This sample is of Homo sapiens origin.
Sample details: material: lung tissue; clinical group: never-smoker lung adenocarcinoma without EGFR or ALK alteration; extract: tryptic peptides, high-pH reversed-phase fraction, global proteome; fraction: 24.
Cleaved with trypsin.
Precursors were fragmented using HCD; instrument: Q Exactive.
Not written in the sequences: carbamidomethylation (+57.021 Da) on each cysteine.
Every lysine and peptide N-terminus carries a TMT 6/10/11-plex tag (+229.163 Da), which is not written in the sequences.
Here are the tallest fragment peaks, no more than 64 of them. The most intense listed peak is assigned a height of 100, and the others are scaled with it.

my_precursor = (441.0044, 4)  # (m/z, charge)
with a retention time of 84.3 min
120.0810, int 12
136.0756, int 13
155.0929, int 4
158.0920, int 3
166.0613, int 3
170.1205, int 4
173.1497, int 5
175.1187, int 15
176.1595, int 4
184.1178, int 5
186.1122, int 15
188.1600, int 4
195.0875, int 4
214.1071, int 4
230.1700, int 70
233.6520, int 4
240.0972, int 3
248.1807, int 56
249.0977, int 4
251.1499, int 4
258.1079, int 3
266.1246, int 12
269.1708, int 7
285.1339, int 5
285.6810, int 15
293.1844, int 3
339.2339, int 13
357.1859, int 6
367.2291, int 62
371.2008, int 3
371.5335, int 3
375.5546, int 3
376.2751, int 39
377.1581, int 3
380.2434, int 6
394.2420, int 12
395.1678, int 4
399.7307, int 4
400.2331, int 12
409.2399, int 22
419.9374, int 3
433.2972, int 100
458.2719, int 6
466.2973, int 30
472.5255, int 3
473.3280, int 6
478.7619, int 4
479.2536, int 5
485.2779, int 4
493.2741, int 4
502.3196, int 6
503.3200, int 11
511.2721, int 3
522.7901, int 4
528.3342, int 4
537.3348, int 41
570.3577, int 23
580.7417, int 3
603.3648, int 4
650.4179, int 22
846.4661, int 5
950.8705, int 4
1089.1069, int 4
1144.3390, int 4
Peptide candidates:
- HVALHQEFHGK - 99%
Formula: C75[13C]8H127N21[15N]2O19
Calculated monoisotopic mass: 1759.9888 Da
Mass error: -0.2 ppm
Intensity explained: 67%
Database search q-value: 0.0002
From protein: Protein FMC1 homolog (FMC1, Q96HJ9)
Position in protein: 76-86
Ions assigned: Imm-F 120.0810, b1++ 184.1178, HG internal 195.0875, tag ion 230.1700, b2++ 233.6520, QE-H2O internal 240.0972, LH internal 251.1499, QE internal 258.1079, HQ internal 266.1246, b3++ 269.1708, FH internal 285.1339, y3++ 285.6810, a1 339.2339, b1 367.2291, y7+++ 371.2008, y7+++ isotope 371.5335, y1 376.2751, HQE-H2O internal 377.1581, b5++ 394.2420, HQE internal 395.1678, y2 433.2972, b6++ 458.2719, b2 466.2973, y6-H2O++ 478.7619, y6-NH3++ 479.2536, b7++ 522.7901, b3 537.3348, y3 570.3577, b4 650.4179, y5 846.4661